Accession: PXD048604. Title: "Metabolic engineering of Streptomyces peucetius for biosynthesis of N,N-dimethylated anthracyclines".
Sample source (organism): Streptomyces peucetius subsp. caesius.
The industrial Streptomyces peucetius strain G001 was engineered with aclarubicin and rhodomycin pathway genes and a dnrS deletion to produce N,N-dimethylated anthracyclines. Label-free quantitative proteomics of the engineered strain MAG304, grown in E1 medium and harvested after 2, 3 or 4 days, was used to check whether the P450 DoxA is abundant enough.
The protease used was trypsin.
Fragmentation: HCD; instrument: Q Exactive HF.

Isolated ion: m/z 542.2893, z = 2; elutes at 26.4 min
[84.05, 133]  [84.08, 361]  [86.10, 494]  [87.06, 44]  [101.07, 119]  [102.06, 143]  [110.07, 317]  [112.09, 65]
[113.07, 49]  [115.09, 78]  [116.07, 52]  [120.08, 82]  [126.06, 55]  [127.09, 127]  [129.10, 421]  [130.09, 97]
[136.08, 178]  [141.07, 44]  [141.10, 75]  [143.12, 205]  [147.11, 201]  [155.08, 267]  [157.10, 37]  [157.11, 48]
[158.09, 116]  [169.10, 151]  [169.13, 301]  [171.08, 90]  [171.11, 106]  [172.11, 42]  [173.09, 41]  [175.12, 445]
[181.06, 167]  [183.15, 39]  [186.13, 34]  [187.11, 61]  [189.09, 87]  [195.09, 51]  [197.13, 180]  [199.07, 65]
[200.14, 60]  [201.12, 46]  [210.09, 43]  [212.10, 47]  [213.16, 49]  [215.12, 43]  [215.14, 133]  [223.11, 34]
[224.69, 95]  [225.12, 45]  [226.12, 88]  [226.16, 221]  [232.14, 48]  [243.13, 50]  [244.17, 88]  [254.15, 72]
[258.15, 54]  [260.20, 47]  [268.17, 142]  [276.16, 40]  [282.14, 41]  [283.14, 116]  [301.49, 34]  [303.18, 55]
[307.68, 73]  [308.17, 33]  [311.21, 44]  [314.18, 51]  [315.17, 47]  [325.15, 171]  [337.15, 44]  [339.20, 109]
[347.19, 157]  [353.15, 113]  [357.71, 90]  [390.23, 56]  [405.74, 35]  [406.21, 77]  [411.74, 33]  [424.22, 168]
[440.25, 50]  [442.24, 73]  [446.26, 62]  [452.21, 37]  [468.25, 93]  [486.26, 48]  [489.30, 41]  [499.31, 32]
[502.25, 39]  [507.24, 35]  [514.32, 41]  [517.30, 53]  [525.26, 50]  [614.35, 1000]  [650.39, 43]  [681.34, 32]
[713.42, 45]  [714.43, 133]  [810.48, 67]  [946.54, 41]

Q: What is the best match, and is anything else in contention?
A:
#1 ESGPVPAVAEK [0.99]

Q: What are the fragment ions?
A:
- y1, 147.11
- y2, 276.16
- y3, 347.19
- y4, 446.26
- y5, 517.30
- y6, 614.35
- y6^2+, 307.68
- y7, 713.42
- y8, 810.48
- y8^2+, 405.74
- y1-18, 129.10
- y1-17, 130.09
- y2-18, 258.15
- b2-18, 199.07
- b4-18, 353.15
- b5-18, 452.21
- a1, 102.06
- a2, 189.09
- int GPV, 254.15
- int VPA, 268.17
- int PAVA, 339.20
- int PAVAE, 468.25
- imm. E-18, 84.05
- imm. K-17, 84.08

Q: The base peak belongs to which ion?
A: m/z 614.35 is assigned as y6, that is, the last 6 residues (PAVAEK), charge 1+.

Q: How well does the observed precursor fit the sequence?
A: The expected m/z is 542.2877, making the error +3.0 ppm.